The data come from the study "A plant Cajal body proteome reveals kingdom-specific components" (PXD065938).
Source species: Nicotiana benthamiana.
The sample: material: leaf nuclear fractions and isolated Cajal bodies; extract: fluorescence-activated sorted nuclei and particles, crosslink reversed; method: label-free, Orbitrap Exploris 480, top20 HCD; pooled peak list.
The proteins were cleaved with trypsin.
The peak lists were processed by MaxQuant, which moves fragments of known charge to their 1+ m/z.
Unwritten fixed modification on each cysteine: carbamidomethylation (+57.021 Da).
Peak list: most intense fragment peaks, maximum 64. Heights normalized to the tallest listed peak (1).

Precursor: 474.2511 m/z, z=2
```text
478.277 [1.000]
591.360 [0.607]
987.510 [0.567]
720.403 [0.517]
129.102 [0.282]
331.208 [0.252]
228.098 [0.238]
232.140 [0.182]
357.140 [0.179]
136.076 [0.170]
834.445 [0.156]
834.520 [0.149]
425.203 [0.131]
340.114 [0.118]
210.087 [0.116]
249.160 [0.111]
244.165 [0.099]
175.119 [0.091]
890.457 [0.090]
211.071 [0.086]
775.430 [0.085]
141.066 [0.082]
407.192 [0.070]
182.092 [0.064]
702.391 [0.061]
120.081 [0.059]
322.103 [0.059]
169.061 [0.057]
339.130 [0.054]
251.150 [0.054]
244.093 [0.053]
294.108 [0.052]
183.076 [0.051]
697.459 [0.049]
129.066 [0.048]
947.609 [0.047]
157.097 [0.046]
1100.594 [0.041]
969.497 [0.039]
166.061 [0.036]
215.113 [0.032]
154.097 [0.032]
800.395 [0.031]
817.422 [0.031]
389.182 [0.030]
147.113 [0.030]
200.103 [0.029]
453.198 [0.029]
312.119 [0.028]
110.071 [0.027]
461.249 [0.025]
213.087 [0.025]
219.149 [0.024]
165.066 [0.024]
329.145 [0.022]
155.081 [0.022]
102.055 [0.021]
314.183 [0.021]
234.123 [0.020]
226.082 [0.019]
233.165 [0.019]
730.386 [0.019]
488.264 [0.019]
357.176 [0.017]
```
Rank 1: (+42.01)-ANELFVGR
Estimated confidence: possible, 60%
Other contenders: something else [possible, 40%]
Fragment annotation: 102.055: imm E, 120.081: imm F, 129.102: VG-CO internal, 157.097: VG internal, 175.119: y1, 200.103: a2, 210.087: b2-H2O, 211.071: b2-NH3, 215.113: y2-NH3, 226.082: NE-H2O internal, 228.098: b2, 232.140: y2, 244.093: NE internal, 314.183: y3-NH3, 329.145: a3, 331.208: y3, 339.130: b3-H2O, 340.114: b3-NH3, 357.140: b3, 357.176: NEL internal, 453.198: b4-NH3, 461.249: y4-NH3, 478.277: y4, 591.360: y5, 702.391: y6-H2O, 720.403: y6, 817.422: y7-NH3, 834.445: y7